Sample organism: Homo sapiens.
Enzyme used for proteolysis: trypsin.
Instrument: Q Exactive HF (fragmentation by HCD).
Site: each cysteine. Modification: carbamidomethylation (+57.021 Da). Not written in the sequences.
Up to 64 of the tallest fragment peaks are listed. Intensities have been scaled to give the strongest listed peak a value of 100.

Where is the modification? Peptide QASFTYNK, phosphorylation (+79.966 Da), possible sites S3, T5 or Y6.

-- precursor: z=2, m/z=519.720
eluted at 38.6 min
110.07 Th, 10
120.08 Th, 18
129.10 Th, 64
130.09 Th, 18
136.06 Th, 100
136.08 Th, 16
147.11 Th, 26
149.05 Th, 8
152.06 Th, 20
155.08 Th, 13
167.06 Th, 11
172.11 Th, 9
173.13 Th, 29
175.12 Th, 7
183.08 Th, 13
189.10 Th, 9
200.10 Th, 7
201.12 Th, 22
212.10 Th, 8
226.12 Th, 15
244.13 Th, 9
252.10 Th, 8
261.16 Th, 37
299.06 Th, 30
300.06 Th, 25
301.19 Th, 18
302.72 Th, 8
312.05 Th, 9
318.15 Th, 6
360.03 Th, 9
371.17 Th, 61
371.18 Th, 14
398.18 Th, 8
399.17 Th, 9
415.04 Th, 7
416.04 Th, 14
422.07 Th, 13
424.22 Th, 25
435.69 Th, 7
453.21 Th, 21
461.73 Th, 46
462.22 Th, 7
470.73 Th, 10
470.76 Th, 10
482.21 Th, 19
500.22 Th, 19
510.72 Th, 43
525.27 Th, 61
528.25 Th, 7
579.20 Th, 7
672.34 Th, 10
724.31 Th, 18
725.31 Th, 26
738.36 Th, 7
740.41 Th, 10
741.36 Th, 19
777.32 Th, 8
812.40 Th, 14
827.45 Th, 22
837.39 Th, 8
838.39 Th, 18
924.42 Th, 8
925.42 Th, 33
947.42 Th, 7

QAS[Phospho]FTYNK, modified at S3. Take y4 at 525.27 and y5 at 672.34: this evidence fits S3 and not T5. y3 at 424.22, y4 at 525.27 and y5 at 672.34 can be matched with the modification on S3, but not with it on Y6.

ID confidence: very high, 99%
What each peak is: Imm-F (120.08), y1-H2O (129.10), y1-NH3 (130.09), Imm-Y (136.08), y1 (147.11), a2 (172.11), b2-NH3 (183.08), b2 (200.10), y2-NH3 (244.13), y2 (261.16), y6-H3PO4++ (371.18), y3 (424.22), prec-H3PO4++ (470.73), prec-H2O++ (510.72), y4 (525.27), y5 (672.34), y6-H3PO4 (741.36), y7-H3PO4 (812.40)